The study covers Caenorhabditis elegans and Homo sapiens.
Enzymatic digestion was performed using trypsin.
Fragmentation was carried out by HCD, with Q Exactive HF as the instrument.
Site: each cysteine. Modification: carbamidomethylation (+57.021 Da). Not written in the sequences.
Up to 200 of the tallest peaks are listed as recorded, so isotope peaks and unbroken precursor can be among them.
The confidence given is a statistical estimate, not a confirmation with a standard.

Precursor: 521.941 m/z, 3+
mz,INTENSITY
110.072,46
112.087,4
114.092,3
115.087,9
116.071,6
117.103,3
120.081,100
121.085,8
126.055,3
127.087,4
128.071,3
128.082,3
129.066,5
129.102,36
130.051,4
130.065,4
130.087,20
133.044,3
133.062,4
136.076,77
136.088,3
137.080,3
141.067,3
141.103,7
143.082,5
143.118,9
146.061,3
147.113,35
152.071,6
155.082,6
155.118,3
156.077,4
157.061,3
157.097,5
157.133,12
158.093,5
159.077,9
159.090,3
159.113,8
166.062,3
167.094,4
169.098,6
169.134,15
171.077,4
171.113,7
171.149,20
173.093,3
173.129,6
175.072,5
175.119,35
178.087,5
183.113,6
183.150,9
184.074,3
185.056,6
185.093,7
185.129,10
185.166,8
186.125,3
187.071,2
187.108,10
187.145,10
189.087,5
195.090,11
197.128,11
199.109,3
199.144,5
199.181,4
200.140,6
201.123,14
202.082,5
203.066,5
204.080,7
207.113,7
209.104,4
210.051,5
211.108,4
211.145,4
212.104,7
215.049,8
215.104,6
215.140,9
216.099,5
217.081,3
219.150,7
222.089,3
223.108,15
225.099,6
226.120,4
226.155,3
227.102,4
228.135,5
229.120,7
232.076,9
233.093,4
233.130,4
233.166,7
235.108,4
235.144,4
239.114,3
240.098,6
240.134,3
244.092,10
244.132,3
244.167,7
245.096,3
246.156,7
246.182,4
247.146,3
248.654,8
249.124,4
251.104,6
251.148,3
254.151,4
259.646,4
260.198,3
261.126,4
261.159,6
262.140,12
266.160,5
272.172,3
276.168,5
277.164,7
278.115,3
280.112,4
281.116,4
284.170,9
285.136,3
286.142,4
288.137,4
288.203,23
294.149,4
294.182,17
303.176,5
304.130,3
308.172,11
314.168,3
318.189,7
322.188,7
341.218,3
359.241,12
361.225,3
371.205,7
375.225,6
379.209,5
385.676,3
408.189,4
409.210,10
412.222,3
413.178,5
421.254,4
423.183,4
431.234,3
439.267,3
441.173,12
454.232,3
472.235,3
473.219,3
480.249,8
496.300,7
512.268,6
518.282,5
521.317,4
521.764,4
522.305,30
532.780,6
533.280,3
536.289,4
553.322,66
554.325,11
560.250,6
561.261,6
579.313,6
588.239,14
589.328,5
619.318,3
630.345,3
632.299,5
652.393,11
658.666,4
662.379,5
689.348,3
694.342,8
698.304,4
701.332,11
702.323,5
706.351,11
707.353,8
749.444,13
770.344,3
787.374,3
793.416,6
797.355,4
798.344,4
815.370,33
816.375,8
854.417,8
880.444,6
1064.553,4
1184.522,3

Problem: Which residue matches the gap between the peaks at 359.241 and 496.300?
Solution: Taking the difference yields 137.059, in agreement with histidine (H), residue mass 137.059.

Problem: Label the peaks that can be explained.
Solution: y1 +R 175.119 | y2 +A 246.156 | y3 +L 359.241 | y4 +H 496.300 | y4^2 248.654 | y5 +G 553.322 | y5^2 277.164 | y6 +V 652.393 | y7 +P 749.444 | y7^2 375.225 | b2 +DS 203.066 | b4 +TH 441.173 | b5 +F 588.239 | b6 +L 701.332 | b7 +N 815.370 | b7^2 408.189 | y1-NH3 158.093 | y5-NH3 536.289 | y6-NH3^2 318.189 | b2-H2O 185.056 | b7-H2O 797.355 | b7-NH3 798.344 | a2 175.072 | a4 413.178 | a5 560.250 | a7 787.374 | int. PVG 254.151 | int. GHL 308.172 | int. HLA 322.188 | int. GHLA 379.209 | imm(H) 110.072 | imm(R-NH3) 112.087 | imm(F) 120.081 | imm(F) 13C 121.085 | y5 13C 554.325 | b7 13C 816.375

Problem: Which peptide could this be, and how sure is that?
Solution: DSTHFLNPVGHLAR (very high, 99%)
Another precursor seems to contribute: YSVDVAFDK (2+, m/z 522.26): y1 147.113 | b2 251.104 | y2 262.140 | y3 409.210 | y4 480.249 | y5 579.313 | y6 694.342 | y7 793.416 | y8 880.444